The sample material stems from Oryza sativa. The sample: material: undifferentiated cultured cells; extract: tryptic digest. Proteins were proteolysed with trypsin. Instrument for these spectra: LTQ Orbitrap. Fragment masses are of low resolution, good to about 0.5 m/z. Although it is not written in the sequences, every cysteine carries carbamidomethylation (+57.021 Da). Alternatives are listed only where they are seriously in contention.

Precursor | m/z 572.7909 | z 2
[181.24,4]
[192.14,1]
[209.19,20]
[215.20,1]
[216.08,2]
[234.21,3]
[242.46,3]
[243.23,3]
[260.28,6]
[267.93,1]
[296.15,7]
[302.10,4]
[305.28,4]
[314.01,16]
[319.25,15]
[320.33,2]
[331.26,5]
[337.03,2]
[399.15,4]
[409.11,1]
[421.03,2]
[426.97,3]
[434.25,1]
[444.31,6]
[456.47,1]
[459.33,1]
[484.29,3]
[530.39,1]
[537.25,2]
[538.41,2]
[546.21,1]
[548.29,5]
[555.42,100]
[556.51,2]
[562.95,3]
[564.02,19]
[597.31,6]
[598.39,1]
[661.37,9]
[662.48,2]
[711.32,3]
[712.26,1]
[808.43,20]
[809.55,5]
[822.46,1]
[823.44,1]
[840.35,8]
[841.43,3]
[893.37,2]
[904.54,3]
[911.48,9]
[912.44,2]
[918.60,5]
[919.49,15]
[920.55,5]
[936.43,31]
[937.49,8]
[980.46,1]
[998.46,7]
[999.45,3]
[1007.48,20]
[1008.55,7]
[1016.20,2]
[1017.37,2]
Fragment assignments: 234.21 y2; 305.28 y3; 434.25 y4; 548.29 y5; 661.37 y6; 331.26 y6(2+); 808.43 y7; 936.43 y8; 1007.48 y9; 209.19 b2; 484.29 b4; 597.31 b5; 711.32 b6; 840.35 b7; 911.48 b8; 998.46 b9; 919.49 y8-NH3; 319.25 b3-H2O; 181.24 a2; 564.02 precursor-H2O(2+); 598.39 b5 isotope; 662.48 y6 isotope; 712.26 b6 isotope; 809.55 y7 isotope; 841.43 b7 isotope; 912.44 b8 isotope; 920.55 y8-NH3 isotope; 937.49 y8 isotope; 999.45 b9 isotope; 1008.55 y9 isotope
Proposed sequence: HAQFLNEASK, probability 0.99
Modifications: none | Chemical formula: C50H77N15O16 | Share of listed intensity explained: 55% | Backbone bonds with an ion: 9 of 9 | Protein's organism: Oryza sativa